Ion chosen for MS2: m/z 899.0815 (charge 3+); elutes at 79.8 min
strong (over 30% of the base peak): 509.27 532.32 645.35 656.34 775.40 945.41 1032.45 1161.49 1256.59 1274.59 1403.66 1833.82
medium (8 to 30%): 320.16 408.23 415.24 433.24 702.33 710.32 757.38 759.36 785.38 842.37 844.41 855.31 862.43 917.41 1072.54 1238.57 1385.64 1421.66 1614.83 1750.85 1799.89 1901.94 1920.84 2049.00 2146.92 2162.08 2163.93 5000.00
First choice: FATLVNESPNNSFIESC(cam)EFTFNK - 99%
Elemental formula: C120H175N29O40S
Mass error: -1.7 ppm
Share of listed intensity explained: 77%
Order not fixed by the main ion series: F1-T3, N6-E7, P9-S12, F21-K23
Fragment ions:
b3 320.16
y3 408.23
b4-H2O 415.24
b4 433.24
y4 509.27
b5 532.32
y5 656.34
b7 775.40
y6 785.38
b8-H2O 844.41
b8 862.43
y15 2+ 917.41
y7 945.41
y8 1032.45
y9 1161.49
b12-H2O 1256.59
b12 1274.59
b13-H2O 1403.66
b13 1421.66
b16 1750.85
y15 1833.82
y16 1920.84
y18-NH3 2146.92
y18 2163.93

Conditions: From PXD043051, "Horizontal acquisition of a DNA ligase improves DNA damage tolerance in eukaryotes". The sample was taken from Adineta vaga. Recorded for this sample: material: whole animal soluble protein extract. Digestion protease: trypsin. Source instrument: timsTOF Pro.